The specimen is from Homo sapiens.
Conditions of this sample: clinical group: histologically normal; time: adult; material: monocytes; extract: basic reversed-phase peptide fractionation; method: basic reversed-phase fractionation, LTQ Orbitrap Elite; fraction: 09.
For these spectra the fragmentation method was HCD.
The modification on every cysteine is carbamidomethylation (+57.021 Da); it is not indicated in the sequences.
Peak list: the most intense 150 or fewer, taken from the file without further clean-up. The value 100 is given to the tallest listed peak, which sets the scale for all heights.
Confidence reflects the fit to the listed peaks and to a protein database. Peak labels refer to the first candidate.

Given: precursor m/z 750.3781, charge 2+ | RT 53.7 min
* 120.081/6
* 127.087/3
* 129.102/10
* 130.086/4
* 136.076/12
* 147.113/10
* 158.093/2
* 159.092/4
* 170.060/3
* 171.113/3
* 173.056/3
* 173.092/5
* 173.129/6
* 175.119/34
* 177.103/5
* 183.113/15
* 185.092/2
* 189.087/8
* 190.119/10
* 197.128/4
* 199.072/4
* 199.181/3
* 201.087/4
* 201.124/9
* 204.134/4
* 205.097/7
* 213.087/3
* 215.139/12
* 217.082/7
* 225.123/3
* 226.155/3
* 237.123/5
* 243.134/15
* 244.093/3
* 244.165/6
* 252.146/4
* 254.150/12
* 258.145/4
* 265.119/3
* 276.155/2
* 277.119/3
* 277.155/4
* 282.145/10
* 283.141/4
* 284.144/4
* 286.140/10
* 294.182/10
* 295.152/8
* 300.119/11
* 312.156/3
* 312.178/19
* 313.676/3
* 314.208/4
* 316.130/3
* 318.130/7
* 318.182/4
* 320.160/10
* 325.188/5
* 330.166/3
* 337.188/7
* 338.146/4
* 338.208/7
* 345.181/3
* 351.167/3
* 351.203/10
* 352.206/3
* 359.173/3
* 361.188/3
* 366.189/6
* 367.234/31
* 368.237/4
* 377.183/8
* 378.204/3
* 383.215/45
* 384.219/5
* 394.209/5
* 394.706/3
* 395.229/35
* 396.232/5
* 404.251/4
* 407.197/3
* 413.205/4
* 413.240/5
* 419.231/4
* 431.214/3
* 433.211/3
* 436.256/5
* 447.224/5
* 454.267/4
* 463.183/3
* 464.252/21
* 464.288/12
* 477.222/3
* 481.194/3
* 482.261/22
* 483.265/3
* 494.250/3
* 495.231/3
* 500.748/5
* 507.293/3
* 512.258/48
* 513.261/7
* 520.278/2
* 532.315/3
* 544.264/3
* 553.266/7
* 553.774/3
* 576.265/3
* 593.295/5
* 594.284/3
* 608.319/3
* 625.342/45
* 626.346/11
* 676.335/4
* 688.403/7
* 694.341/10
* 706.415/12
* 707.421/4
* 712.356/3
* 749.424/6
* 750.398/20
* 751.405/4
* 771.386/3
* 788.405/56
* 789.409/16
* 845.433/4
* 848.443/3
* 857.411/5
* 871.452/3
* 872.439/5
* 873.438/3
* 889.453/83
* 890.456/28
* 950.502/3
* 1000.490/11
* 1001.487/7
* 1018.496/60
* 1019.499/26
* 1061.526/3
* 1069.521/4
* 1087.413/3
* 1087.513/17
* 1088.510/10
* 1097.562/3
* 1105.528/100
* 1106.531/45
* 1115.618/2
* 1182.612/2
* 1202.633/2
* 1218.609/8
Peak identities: 175.119 (y1 +R) | 312.178 (y2 +H) | 383.215 (y3 +A) | 512.258 (y4 +E) | 625.342 (y5 +L) | 788.405 (y6 +Y) | 394.706 (y6++) | 889.453 (y7 +T) | 1018.496 (y8 +E) | 1105.528 (y9 +S) | 553.266 (y9++) | 1218.609 (y10 +L) | 282.145 (b3 +(-17.03)-QGL) | 395.229 (b4 +L) | 482.261 (b5 +S) | 712.356 (b7 +ET) | 158.093 (y1-NH3) | 295.152 (y2-NH3) | 366.189 (y3-NH3) | 494.250 (y4-H2O) | 495.231 (y4-NH3) | 608.319 (y5-NH3) | 771.386 (y6-NH3) | 1000.490 (y8-H2O) | 500.748 (y8-H2O++) | 1087.513 (y9-H2O) | 544.264 (y9-H2O++) | 265.119 (b3-NH3) | 378.204 (b4-NH3) | 464.252 (b5-H2O) | 593.295 (b6-H2O) | 694.341 (b7-H2O) | 857.411 (b8-H2O) | 254.150 (a3) | 367.234 (a4) | 454.267 (a5) | 171.113 (int(GL)) | 173.092 (int(EA-CO)) | 173.129 (int(LS-CO)) | 183.113 (int(LS-H2O)) | 189.087 (int(SE-CO)) | 199.072 (int(SE-H2O)) | 201.087 (int(EA)) | 201.124 (int(LS)) | 215.139 (int(LE-CO)) | 217.082 (int(SE)) | 225.123 (int(LE-H2O)) | 243.134 (int(LE)) | 277.155 (int(YL)) | 300.119 (int(SET-H2O)) | 312.156 (int(LSE-H2O)) | 314.208 (int(LLS)) | 318.130 (int(SET)) | 330.166 (int(LSE)) | 338.146 (int(EAH)) | 431.214 (int(LSET)) | 481.194 (int(SETY)) | 136.076 (imm Y) | 368.237 (a4 M+1) | 384.219 (y3 M+1) | 396.232 (b4 M+1) | 483.265 (b5 M+1) | 513.261 (y4 M+1) | 626.346 (y5 M+1) | 789.409 (y6 M+1) | 890.456 (y7 M+1) | 1001.487 (y8-H2O M+1) | 1019.499 (y8 M+1) | 1088.510 (y9-H2O M+1) | 1106.531 (y9 M+1)
First choice: (-17.03)-QGLLSETYLEAHR (confidence 98%)
Modified residues: cyclisation to pyroglutamate on the N-terminus
Chemical formula: C66H102N18O22
Monoisotopic mass: 1498.7416 Da
Mass error: +0.0 ppm
Bonds covered: 10 of 12
Protein: DNA replication licensing factor MCM7 (MCM7, P33993)
Protein positions: 290-302
Species: Homo sapiens
Stretches of unproven order: Q1-L3